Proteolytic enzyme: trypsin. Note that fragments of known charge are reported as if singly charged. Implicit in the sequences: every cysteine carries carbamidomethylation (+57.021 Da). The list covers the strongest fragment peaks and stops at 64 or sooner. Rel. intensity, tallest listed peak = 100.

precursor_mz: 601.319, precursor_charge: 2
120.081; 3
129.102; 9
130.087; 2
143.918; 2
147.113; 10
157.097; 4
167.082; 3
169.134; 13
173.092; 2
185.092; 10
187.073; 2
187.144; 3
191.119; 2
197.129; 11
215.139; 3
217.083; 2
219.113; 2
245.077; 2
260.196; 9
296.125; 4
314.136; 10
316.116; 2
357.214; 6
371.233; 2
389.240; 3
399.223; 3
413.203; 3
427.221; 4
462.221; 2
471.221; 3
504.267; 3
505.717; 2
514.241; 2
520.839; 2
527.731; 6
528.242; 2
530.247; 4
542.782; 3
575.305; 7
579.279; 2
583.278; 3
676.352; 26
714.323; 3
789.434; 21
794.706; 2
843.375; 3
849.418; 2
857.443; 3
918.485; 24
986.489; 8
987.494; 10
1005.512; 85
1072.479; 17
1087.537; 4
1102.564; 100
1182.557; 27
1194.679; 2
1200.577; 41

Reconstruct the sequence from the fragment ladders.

Precursor record: m/z 601.319 | charge 2+ | neutral mass 1200.623 Da.

In the y series, reading runs from the C-terminus and begins at water plus a proton (19.018):
y1 147.113: +128.095 = K
y2 260.196: +113.083 = L/I
y3 389.240: +129.044 = E
y4 504.267: +115.027 = D
y5 575.305: +71.038 = A
y6 676.352: +101.047 = T
y7 789.434: +113.082 = L/I
y8 918.485: +129.051 = E
y9 1005.512: +87.027 = S
y10 1102.564: +97.052 = P
The last y ion falls 99.07 short of MH+, which corresponds to V

Starting from a proton (1.007), the b series reads from the N-terminus:
b2 197.129: +196.122 = maybe P + V; order not shown
b4 413.203: +216.074 = maybe D + T, or E + S; order not shown

The peptide assignment is VPSELTADELK, for which the calculated mass is 1200.624 Da. Telling L from I takes more than these masses.

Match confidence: 0.99
Annotated peaks:
129.102	y1-H2O
130.087	y1-NH3
147.113	y1
157.097	internal-PS-CO
167.082	internal-PS-H2O
169.134	a2
173.092	internal-TA
185.092	internal-PS
187.073	internal-AD
187.144	internal-LT-CO
197.129	b2
215.139	internal-LT
217.083	internal-SE
245.077	internal-DE
260.196	y2
296.125	internal-PSE-H2O
314.136	internal-PSE
316.116	internal-ADE
371.233	y3-H2O
389.240	y3
413.203	b4
427.221	internal-PSEL
504.267	y4
542.782	y10-H2O++
575.305	y5
676.352	y6
789.434	y7
918.485	y8
987.494	y9-H2O
1005.512	y9
1102.564	y10